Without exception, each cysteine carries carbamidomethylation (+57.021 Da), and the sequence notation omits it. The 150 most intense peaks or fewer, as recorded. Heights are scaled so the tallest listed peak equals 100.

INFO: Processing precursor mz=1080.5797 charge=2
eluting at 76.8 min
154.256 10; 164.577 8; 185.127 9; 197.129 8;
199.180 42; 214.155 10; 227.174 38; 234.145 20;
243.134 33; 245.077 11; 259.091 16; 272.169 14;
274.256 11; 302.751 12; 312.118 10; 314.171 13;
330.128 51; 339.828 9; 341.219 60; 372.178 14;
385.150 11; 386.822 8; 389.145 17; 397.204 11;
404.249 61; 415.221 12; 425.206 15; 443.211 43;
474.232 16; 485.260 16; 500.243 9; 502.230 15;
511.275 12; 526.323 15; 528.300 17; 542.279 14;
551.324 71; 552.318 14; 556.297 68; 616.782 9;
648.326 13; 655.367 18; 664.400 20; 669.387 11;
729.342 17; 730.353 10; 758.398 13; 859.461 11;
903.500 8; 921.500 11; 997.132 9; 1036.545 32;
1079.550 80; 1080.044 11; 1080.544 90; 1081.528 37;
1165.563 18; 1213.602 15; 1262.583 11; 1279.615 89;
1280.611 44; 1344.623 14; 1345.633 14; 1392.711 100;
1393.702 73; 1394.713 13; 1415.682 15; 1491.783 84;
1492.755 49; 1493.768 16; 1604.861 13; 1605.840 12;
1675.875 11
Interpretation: LLEEAIVLNEDEQIFGLSK
Match confidence: near certain, 99%
PTMs: none | Chemical formula: C97H158N22O33 | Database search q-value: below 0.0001 | From protein: RH47216p (CG10220, A1Z9W2) | Location: 149-167 | Observed mass: 2159.145 Da | Residues the ladder does not order: E12-Q13, G16-L17, S18-K19
Explained peaks:
1392.71	y12
1279.62	y11
1491.78	y13
551.32	y5
556.30	b5
404.25	y4
330.13	int(EEA)
1280.61	y11 iso1
443.21	int(LEEA)
199.18	a2
227.17	b2
243.13	int(LE)
1036.55	y9
664.40	y6
234.15	y2
1165.56	y10
528.30	a5
259.09	int(EE)
485.26	b4
372.18	int(LEE)
314.17	int(EAI)
1604.86	y14
921.50	y8
1262.58	y11-NH3
245.08	int(ED)
669.39	b6
1675.88	y15
312.12	int(EEA-H2O)
185.13	int(AI)
903.50	y8-H2O

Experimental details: This sample is of Drosophila melanogaster origin. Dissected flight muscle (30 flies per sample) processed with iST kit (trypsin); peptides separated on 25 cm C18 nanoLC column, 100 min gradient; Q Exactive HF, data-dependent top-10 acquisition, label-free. Conditions of this sample: material: flight muscle. Digest: trypsin. Fragmentation was carried out by HCD, with Q Exactive HF as the instrument.